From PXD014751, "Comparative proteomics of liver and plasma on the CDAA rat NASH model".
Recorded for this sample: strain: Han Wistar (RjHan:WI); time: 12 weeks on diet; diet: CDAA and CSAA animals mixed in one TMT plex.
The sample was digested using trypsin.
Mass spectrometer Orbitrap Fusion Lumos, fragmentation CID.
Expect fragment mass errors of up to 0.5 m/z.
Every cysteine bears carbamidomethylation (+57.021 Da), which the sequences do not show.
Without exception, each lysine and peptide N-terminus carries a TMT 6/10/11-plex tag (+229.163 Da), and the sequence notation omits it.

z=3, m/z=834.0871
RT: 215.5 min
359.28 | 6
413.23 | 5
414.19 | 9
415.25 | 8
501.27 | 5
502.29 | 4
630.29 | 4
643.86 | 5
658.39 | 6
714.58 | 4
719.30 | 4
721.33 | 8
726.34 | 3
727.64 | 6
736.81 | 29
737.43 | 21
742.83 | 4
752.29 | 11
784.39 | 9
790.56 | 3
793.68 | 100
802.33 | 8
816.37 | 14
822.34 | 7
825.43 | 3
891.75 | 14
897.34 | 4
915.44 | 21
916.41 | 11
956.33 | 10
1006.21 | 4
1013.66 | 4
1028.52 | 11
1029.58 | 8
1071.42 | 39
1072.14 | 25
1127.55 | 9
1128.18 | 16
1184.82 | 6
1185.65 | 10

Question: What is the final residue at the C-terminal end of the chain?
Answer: Leucine or isoleucine (L/I)

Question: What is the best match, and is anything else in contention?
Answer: EPWDGKDGELPVEDDIDL
P(correct): 0.99
Also possible: none close

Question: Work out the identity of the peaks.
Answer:
793.68  b10(2+)
1071.42  y17(2+) or b15(2+)
736.81  b9(2+)
915.44  y8
891.75  b12(2+)
1028.52  y9
916.41  y8 isotope
956.33  b13(2+)
1127.55  b16(2+)
784.39  b10-H2O(2+)
1029.58  y9 isotope
359.28  b1
643.86  b7(2+)
719.30  y6
1013.66  b14(2+)
897.34  y8-H2O